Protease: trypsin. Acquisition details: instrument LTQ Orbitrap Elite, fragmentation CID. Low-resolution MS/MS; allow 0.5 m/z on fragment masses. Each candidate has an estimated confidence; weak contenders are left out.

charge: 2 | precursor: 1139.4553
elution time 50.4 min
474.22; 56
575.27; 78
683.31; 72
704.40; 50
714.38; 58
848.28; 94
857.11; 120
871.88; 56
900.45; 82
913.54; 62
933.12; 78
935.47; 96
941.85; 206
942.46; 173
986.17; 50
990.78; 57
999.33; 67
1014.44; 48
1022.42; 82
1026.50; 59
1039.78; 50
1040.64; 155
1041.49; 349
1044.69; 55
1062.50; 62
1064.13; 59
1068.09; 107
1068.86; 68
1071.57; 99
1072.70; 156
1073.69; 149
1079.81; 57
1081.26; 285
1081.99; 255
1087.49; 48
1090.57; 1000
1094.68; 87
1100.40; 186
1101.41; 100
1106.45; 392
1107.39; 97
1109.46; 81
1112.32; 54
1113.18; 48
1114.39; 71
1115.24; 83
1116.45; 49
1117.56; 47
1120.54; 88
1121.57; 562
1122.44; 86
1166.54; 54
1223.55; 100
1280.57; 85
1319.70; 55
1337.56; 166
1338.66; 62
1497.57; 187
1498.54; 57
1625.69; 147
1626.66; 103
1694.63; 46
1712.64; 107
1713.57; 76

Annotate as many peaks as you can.
474.22 is y6 | 575.27 is y7 +T | 704.40 is y8 +E | 848.28 is y10 +SG | 935.47 is y11 +S | 1022.42 is y12 +S | 1109.46 is y13 +S | 1166.54 is y14 +G | 1223.55 is y15 +G | 1280.57 is y16 +G | 1337.56 is y17 +G | 1497.57 is y18 +C[+57.0215] | 1625.69 is y20 +GA | 1712.64 is y21 +S | 857.11 is y21++ | 913.54 is y22++ +L | 941.85 is y23++ +G | 999.33 is y24++ +D | 1112.32 is b12 | 1694.63 is y21-H2O | 683.31 is b8-H3PO4 | 900.45 is b10-H3PO4 | 1014.44 is b12-H3PO4 | 1071.57 is b13-H3PO4 | 1090.57 is precursor-H3PO4++ | 1338.66 is y17 13C | 1498.54 is y18 13C | 1626.66 is y20 13C | 1713.57 is y21 13C

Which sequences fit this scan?
S[+79.9663]LDGLSGAC[+57.0215]GGGGSSSSGETGAGGGR
P(correct): 95%
Other candidates: none found

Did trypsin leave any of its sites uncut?
The peptide contains none.

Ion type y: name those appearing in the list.
y6, y7, y8, y10, y11, y12, y13, y14, y15, y16, y17, y18, y20, y21, y22, y23 and y24.

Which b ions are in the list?
b12.

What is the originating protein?
BLOC-1-related complex subunit 6 (Borcs6, Q9D6W8), residues 173 to 198.